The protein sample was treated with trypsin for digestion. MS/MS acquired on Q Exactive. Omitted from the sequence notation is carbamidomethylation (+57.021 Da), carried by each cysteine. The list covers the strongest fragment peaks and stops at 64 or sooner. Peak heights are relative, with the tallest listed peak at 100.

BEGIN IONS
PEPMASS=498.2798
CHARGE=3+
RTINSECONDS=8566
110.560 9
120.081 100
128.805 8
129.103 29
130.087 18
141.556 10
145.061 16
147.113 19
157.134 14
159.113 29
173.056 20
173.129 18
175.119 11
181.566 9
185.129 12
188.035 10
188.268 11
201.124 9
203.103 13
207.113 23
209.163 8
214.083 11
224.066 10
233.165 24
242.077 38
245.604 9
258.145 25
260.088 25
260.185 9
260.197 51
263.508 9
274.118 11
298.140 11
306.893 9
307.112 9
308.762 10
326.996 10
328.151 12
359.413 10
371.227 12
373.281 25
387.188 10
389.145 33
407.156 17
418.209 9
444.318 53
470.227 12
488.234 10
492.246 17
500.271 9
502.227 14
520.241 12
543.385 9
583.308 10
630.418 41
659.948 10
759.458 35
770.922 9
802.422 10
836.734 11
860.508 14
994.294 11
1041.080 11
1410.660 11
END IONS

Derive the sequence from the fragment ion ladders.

The 3+ precursor ion, m/z 498.2798, has neutral mass 1491.818 Da.

Beginning at water plus a proton (19.018), read the y ions from the C-terminus:
y1 147.113: +128.095 = K
y2 260.197: +113.084 = L/I
y3 373.281: +113.084 = L/I
y4 444.318: +71.037 = A
y5 543.385: +99.067 = V
y6 630.418: +87.033 = S
y7 759.458: +129.040 = E
y8 860.508: +101.050 = T
What is left from the last y ion to MH+: 632.32 = a gap, not read here

The b ions, taken from the N-terminus, build up from a proton (1.007):
b2 173.056: +172.049 = a mass that would fit D + G
b3 260.088: +87.032 = S
b4 407.156: +147.068 = F
b5 520.241: +113.085 = L/I

Given the precursor mass, the b ion at 520.241 and the y ion at 860.508 break bonds that are 113.08 apart: L/I

That gives <172.049>SFLLTESVALLK; these steps do not settle the rest. L stands for leucine or isoleucine, which have the same mass.

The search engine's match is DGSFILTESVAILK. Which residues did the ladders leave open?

Gap 172.049 -> DG (172.048)
Total: 1491.818 Da calculated, 1491.818 Da from the precursor.

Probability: 0.99
Fragment ions: y1+ = 147.113, y2+ = 260.197, y3+ = 373.281, y4+ = 444.318, y5+ = 543.385, y6+ = 630.418, y7+ = 759.458, y8+ = 860.508, b2+ = 173.056, b3+ = 260.088, b4+ = 407.156, b5+ = 520.241, y1-H2O+ = 129.103, y1-NH3+ = 130.087, y7-H2O++ = 371.227, b3-H2O+ = 242.077, b4-H2O+ = 389.145, b5-H2O+ = 502.227, a2+ = 145.061, a5+ = 492.246, internal AI-CO = 157.134, internal AI = 185.129, internal SVA = 258.145, internal ESVA = 387.188, F immonium = 120.081